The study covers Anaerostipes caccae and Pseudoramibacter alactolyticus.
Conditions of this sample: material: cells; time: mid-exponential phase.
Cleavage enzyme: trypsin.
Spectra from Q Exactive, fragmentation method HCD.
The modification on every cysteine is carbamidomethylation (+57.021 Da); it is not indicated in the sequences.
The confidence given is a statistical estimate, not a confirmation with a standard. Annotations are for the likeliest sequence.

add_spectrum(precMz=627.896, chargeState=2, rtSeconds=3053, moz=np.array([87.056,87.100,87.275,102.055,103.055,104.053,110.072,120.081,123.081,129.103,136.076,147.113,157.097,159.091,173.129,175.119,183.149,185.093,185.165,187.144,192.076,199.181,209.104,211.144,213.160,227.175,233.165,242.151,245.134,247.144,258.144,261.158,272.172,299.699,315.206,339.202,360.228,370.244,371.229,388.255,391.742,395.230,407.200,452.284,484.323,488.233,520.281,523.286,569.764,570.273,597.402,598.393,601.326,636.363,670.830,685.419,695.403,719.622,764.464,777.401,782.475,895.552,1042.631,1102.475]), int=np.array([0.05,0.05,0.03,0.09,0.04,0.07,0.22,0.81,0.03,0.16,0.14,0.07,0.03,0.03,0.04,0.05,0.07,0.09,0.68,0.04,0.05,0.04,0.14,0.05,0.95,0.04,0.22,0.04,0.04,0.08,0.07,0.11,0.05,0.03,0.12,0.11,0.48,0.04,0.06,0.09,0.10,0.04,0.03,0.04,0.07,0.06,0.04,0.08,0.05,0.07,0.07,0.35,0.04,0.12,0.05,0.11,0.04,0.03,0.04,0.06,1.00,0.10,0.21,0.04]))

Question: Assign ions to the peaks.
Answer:
782.475  y7
213.160  b2
120.081  immonium F
185.165  a2
360.228  b3
598.393  y5
233.165  internal FL-CO
1042.631  y9
129.103  y1-H2O
339.202  internal PIQ
685.419  y6
261.158  internal FL
391.742  y7 2+
895.552  y8
388.255  y3
185.093  internal PS
523.286  internal PSPIQ
247.144  internal VF
183.149  internal LP-CO
147.113  y1
371.229  y3-NH3
211.144  internal LP
242.151  internal IQ
395.230  internal LPSP
764.464  y7-H2O
452.284  internal PIQL
370.244  y3-H2O
299.699  y5 2+
157.097  internal PS-CO

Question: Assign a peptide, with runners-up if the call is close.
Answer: {"IVFLPSPIQLK": 0.99}

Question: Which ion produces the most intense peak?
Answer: m/z 782.475 corresponds to y7, i.e. the last 7 residues (PSPIQLK), charge 1+.

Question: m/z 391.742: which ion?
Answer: m/z 391.742 is y7 2+: the last 7 residues (PSPIQLK), charge 2+.